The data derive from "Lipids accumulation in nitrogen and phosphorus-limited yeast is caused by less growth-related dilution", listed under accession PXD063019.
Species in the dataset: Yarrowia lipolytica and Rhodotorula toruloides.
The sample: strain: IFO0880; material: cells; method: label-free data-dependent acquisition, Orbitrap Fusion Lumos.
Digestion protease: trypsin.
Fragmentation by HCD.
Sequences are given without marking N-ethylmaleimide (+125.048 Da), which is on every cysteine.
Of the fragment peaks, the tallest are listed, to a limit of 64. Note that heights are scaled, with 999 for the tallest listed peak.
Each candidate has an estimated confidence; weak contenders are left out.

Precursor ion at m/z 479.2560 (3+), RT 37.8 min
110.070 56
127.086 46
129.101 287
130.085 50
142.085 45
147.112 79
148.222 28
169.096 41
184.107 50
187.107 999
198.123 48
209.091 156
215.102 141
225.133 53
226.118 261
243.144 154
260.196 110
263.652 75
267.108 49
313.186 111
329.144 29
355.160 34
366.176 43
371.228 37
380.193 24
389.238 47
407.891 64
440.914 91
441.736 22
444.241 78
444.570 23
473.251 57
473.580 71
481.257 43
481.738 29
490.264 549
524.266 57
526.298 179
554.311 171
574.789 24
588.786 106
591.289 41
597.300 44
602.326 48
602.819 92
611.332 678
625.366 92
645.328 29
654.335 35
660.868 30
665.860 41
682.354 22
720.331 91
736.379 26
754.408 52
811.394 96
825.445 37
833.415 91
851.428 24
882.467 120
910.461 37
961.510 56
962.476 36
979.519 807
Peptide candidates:
  DVNKPGAEVHELK (0.99)
PTMs: none
Formula: C62H102N18O21
Calculated mass: 1434.7467 Da
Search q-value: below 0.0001
Peptide ends: one end was not made by the enzyme
Labelled peaks: y1 147.112, y2 260.196, y3 389.238, y4 526.298, y4++ 263.652, y5 625.366, y5++ 313.186, y6 754.408, y7 825.445, y8 882.467, y8++ 441.736, y9 979.519, y9++ 490.264, y10++ 554.311, y11++ 611.332, y11+++ 407.891, y12++ 660.868, y12+++ 440.914, b2 215.102, b3 329.144, b7 682.354, b8 811.394, b9 910.461, b10++ 524.266, b11++ 588.786, b12++ 645.328, y1-H2O 129.101, y1-NH3 130.085, y3-H2O 371.228, y9-H2O 961.510, y9-H2O++ 481.257, y11-H2O++ 602.326, y11-NH3++ 602.819, a2 187.107, p-H2O+++ 473.251, p-NH3+++ 473.580, internal PGA 226.118, internal NK 243.144, internal HE 267.108, internal PGAE 355.160, internal EVH 366.176, internal HEL 380.193, internal PGAEVH 591.289, immonium H 110.070